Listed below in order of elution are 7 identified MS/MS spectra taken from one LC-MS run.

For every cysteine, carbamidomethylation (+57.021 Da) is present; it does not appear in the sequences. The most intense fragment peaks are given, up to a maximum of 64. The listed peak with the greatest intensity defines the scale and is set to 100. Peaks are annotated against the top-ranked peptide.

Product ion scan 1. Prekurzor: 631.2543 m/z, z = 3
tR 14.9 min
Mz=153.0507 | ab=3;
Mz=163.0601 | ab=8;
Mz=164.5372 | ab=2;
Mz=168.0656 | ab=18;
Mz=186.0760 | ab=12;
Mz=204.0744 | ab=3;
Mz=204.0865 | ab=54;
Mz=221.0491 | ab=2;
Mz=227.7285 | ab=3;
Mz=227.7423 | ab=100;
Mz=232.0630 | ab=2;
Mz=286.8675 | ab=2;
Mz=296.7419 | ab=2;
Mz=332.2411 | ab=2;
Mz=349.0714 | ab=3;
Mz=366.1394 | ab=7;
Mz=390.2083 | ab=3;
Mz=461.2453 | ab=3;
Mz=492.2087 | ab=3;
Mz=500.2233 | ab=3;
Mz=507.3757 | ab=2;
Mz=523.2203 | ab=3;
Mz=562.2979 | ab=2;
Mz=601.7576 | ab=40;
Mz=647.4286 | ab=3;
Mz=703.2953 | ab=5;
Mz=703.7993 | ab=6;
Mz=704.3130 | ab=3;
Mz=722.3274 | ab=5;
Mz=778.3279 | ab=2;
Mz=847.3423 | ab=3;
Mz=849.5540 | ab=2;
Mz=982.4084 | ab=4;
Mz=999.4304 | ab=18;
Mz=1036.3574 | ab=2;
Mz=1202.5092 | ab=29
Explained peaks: {"ox HexNAc-2H2O": 168.0656, "ox HexNAc-H2O": 186.0760, "ox HexNAc": 204.0865, "ox HexHexNAc": 366.1394, "y3": 390.2083, "y4": 461.2453, "Y0^2": 500.2233, "Y3^3": 523.2203, "y5": 562.2979, "Y1^2": 601.7576, "Y2^2": 703.2953, "Y2^2 M+1": 703.7993, "y6-H2O": 704.3130, "y6": 722.3274, "Y0": 999.4304, "Y1": 1202.5092}
Matches: {"YN(HexNAc2Hex3)CTATNR": "90%"}
Molecular formula: C73H118N16O40S
Intensity explained: 58%
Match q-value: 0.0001

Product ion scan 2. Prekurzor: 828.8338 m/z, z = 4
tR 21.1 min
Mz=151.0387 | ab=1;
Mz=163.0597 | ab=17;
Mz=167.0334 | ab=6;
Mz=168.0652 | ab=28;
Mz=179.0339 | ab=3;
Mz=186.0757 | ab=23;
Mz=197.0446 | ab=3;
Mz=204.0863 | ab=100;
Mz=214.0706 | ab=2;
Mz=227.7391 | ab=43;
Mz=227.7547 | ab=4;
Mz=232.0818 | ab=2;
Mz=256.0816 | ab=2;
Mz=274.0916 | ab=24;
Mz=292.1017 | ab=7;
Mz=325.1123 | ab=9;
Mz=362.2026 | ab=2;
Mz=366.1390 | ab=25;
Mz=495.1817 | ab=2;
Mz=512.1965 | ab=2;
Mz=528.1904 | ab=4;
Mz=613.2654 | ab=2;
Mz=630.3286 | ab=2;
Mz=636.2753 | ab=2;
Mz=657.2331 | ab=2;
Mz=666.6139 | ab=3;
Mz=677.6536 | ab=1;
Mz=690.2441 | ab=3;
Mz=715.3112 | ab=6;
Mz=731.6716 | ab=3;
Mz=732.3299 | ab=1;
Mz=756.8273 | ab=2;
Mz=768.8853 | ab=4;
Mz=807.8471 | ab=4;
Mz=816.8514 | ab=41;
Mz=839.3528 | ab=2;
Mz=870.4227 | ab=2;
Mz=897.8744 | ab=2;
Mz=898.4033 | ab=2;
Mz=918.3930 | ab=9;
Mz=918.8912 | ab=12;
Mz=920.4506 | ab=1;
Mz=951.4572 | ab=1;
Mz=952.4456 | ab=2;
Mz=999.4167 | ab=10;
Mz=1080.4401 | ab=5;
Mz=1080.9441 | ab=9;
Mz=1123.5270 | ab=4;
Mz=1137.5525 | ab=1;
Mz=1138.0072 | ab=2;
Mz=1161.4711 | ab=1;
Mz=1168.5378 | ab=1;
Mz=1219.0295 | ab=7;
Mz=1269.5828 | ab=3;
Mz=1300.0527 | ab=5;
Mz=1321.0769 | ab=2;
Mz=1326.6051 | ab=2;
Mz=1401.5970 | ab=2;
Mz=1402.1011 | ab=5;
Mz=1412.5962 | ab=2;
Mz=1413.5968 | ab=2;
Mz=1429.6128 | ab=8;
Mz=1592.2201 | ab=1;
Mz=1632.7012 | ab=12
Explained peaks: {"ox HexNAc-2H2O": 168.0652, "ox HexNAc-H2O": 186.0757, "ox HexNAc": 204.0863, "ox NeuAc-H2O": 274.0916, "ox NeuAc": 292.1017, "y3": 362.2026, "ox HexHexNAc": 366.1390, "ox HexHexNAcFuc": 512.1965, "ox Hex2HexNAc": 528.1904, "y10^2": 613.2654, "y5": 636.2753, "ox HexHexNAcNeuAc": 657.2331, "Y3^3": 666.6139, "Y0^2": 715.3112, "y6-NH3": 732.3299, "Y1^2": 816.8514, "Y2^2": 918.3930, "Y2^2 M+1": 918.8912, "Y3^2": 999.4167, "Y4^2": 1080.4401, "Y4^2 M+1": 1080.9441, "Y5^2": 1161.4711, "Y0": 1429.6128, "Y1": 1632.7012}
Matches: {"FGTCSQLCNNTK, glycosylated (about 1882 Da of glycan, composition uncertain), taking the precursor as the M+1 isotope peak": "90%"}

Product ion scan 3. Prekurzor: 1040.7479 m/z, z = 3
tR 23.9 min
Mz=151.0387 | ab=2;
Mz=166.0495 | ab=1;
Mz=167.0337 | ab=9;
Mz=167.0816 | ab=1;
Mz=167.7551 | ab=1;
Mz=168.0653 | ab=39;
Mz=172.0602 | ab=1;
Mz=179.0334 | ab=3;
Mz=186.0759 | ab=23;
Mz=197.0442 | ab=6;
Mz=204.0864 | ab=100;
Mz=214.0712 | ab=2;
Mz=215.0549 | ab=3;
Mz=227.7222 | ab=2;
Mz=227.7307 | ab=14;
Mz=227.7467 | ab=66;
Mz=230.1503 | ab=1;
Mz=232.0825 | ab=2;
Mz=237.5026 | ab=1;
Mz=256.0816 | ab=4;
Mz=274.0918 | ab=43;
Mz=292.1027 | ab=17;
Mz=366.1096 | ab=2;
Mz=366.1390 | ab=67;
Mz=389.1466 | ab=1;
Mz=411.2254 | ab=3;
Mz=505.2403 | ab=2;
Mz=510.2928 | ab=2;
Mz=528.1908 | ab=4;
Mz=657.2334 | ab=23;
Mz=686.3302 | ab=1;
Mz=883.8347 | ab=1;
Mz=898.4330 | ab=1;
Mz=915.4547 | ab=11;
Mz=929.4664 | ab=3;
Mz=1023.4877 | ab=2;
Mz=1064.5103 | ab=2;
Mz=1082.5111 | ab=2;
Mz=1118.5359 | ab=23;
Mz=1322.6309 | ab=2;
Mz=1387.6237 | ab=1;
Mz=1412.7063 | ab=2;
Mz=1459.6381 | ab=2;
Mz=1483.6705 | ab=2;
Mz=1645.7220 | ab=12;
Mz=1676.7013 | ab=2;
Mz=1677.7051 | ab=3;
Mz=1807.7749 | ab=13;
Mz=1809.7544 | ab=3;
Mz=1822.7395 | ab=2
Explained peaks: {"ox HexNAc-2H2O": 168.0653, "ox HexNAc-H2O": 186.0759, "ox HexNAc": 204.0864, "y2-H2O": 230.1503, "ox NeuAc-H2O": 274.0918, "ox NeuAc": 292.1027, "ox HexHexNAc": 366.1390, "b4-NH3": 389.1466, "y3": 411.2254, "b5": 505.2403, "y4": 510.2928, "ox Hex2HexNAc": 528.1908, "ox HexHexNAcNeuAc": 657.2334, "Y0": 915.4547, "Y1": 1118.5359, "Y3": 1483.6705, "Y4": 1645.7220, "Y5": 1807.7749}
Matches: {"N(HexNAc4Hex5NeuAc2)GSFVYTK": "90%"}
Molecular formula: C126H198N16O74
Intensity explained: 72%
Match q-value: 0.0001

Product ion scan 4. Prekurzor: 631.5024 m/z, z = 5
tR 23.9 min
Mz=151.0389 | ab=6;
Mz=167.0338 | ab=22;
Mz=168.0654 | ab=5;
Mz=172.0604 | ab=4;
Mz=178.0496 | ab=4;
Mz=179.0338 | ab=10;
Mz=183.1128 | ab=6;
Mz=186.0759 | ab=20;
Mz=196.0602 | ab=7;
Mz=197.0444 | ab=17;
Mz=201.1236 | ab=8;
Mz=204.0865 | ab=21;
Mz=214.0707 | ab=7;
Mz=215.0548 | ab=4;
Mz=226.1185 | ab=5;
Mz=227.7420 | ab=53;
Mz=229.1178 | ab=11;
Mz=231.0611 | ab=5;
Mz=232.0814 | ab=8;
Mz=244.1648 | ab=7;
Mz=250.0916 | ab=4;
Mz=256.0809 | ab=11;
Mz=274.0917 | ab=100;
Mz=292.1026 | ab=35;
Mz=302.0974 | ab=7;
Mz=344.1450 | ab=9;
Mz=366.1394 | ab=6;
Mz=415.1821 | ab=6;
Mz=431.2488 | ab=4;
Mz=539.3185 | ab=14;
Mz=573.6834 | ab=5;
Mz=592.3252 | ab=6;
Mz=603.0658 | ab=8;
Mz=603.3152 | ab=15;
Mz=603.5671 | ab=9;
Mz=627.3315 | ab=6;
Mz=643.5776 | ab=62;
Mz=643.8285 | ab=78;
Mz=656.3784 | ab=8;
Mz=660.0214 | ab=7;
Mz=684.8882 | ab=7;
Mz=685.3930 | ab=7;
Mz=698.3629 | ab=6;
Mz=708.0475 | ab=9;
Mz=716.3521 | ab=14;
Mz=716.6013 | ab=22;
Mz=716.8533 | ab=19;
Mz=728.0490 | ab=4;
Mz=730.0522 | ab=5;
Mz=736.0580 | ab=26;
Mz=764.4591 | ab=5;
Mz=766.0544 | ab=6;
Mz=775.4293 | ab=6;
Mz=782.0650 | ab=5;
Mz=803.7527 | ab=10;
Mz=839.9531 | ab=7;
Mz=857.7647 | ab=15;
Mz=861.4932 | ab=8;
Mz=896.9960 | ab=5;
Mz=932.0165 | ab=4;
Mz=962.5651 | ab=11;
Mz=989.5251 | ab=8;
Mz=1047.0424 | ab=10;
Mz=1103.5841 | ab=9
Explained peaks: {"ox HexNAc-2H2O": 168.0654, "ox HexNAc-H2O": 186.0759, "a2": 201.1236, "ox HexNAc": 204.0865, "b2": 229.1178, "internal-DD": 231.0611, "y2": 244.1648, "ox NeuAc-H2O": 274.0917, "ox NeuAc": 292.1026, "internal-DDA": 302.0974, "b3": 344.1450, "ox HexHexNAc": 366.1394, "b4": 415.1821, "y5": 539.3185, "Y1^4": 603.0658, "Y1^4 M+1": 603.3152, "Y1^4 M+2": 603.5671, "y18^3": 660.0214, "y19^3": 698.3629, "Y0^3": 736.0580, "y7": 764.4591, "y14^2": 775.4293, "Y1^3": 803.7527, "y15^2": 839.9531, "y17^2": 932.0165, "y9": 962.5651, "y18^2": 989.5251, "y19^2": 1047.0424, "Y0^2": 1103.5841}
Matches: {"LDDALEDTDKKPTPKPPTPK with O-linked sugar of composition HexNAc1Hex1NeuAc2 (+947.323 Da); the site is not settled": "90%"}

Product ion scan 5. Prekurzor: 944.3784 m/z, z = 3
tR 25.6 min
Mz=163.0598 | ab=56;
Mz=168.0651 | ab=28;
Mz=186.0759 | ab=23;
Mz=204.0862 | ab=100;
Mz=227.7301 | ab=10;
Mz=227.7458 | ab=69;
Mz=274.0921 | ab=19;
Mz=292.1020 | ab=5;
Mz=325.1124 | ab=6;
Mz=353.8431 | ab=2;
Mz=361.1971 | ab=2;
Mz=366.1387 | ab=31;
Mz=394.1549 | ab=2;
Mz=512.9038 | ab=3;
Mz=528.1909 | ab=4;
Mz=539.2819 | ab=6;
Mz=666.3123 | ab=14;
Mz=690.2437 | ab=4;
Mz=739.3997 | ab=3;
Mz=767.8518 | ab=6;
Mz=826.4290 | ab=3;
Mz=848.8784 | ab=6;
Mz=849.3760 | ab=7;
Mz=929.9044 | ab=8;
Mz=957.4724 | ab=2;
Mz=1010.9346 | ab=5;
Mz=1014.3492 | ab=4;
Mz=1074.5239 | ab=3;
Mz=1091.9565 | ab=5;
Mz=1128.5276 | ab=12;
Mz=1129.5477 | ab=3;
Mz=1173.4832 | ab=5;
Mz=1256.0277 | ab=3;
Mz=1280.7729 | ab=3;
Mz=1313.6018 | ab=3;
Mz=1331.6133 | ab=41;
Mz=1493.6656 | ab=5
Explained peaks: {"ox HexNAc-2H2O": 168.0651, "ox HexNAc-H2O": 186.0759, "ox HexNAc": 204.0862, "y7-H2O^2": 361.1971, "ox HexHexNAc": 366.1387, "ox Hex2HexNAc": 528.1909, "y5": 539.2819, "Y1^2": 666.3123, "y7": 739.3997, "Y2^2": 767.8518, "y8": 826.4290, "Y3^2": 848.8784, "Y3^2 M+1": 849.3760, "Y4^2": 929.9044, "y9": 957.4724, "Y5^2": 1010.9346, "Y0": 1128.5276, "Y1": 1331.6133}
Matches: {"GNMSSLGFTSK carrying about 1703 Da of N-glycan of unsettled composition": "90%"}

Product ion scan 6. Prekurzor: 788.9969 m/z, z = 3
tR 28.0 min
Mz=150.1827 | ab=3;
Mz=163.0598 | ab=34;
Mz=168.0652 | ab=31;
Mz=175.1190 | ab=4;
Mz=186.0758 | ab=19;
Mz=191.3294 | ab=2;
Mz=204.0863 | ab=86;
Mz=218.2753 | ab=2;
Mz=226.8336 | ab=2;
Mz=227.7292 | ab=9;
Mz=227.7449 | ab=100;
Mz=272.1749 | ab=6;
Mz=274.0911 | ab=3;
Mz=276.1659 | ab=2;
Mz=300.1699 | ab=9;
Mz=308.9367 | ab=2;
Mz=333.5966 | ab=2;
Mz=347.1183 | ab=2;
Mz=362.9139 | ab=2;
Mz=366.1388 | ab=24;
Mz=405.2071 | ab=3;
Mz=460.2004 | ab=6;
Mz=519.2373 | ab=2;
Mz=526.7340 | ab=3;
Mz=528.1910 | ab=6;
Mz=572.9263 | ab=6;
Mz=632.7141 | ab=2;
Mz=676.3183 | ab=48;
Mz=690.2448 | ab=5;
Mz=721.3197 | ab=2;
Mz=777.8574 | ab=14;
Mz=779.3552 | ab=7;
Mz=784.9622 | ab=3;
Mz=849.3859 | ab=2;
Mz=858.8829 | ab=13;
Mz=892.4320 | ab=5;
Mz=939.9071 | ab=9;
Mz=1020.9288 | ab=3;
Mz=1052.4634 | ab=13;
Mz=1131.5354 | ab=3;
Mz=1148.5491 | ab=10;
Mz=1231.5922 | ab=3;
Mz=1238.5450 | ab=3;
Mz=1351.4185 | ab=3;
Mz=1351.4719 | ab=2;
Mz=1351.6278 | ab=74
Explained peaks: {"ox HexNAc-2H2O": 168.0652, "y1": 175.1190, "ox HexNAc-H2O": 186.0758, "ox HexNAc": 204.0863, "a2": 272.1749, "y2": 276.1659, "b2": 300.1699, "internal-WC": 347.1183, "ox HexHexNAc": 366.1388, "y3": 405.2071, "b3": 460.2004, "ox Hex2HexNAc": 528.1910, "Y3^3": 572.9263, "Y1^2": 676.3183, "Y2^2": 777.8574, "y7": 849.3859, "Y3^2": 858.8829, "Y4^2": 939.9071, "Y5^2": 1020.9288, "Y0": 1148.5491, "Y1": 1351.6278}
Matches: {"IWCLGN(HexNAc2Hex5)ETR": "90%"}
Molecular formula: C95H153N17O50S
Intensity explained: 64%
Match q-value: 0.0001

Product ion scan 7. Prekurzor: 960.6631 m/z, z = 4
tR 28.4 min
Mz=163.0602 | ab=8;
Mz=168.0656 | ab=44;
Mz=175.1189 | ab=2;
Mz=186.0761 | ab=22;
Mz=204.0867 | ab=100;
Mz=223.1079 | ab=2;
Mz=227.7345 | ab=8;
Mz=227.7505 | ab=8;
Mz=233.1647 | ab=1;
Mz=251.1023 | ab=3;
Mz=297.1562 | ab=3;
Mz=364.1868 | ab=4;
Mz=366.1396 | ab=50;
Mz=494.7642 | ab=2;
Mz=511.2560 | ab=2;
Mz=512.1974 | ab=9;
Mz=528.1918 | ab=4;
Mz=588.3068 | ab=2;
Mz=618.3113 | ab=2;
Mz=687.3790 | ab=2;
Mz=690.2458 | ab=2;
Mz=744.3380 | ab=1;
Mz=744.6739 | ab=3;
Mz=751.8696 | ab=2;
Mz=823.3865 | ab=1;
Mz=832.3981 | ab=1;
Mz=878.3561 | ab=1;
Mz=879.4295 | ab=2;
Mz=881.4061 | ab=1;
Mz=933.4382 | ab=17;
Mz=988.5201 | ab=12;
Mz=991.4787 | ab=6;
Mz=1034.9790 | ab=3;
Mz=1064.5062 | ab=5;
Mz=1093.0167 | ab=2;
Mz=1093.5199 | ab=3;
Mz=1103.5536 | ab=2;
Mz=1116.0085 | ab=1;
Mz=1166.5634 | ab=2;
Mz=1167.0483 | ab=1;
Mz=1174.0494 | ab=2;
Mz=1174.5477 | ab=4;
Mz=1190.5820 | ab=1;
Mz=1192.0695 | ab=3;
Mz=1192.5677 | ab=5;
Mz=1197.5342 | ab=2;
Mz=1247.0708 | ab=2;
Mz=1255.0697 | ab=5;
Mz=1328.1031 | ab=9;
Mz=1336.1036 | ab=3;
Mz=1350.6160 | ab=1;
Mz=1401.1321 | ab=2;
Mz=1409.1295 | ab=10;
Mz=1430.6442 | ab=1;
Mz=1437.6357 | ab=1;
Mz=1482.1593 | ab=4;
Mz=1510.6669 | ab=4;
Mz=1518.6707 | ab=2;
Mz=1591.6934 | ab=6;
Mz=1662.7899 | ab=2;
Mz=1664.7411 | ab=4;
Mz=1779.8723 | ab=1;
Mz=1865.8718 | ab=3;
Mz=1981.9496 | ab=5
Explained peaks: {"ox HexNAc-2H2O": 168.0656, "y1": 175.1189, "ox HexNAc-H2O": 186.0761, "ox HexNAc": 204.0867, "ox HexHexNAc": 366.1396, "y9^2": 494.7642, "ox HexHexNAcFuc": 512.1974, "ox Hex2HexNAc": 528.1918, "y5": 588.3068, "y6": 687.3790, "Y3^3": 744.3380, "Y3^3 M+1": 744.6739, "Y1^2": 933.4382, "y9": 988.5201, "Y2^2": 1034.9790, "y10": 1103.5536, "Y3^2": 1116.0085, "y11": 1190.5820, "y12": 1350.6160, "Y0": 1662.7899, "Y1": 1865.8718}
Matches: {"VVNCSDPGFVENAVR plus an N-glycan near 2175 Da; its composition is open, taking the precursor as the M+2 isotope peak": "90%"}

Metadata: Digestion was done with trypsin. Fragmentation type: HCD.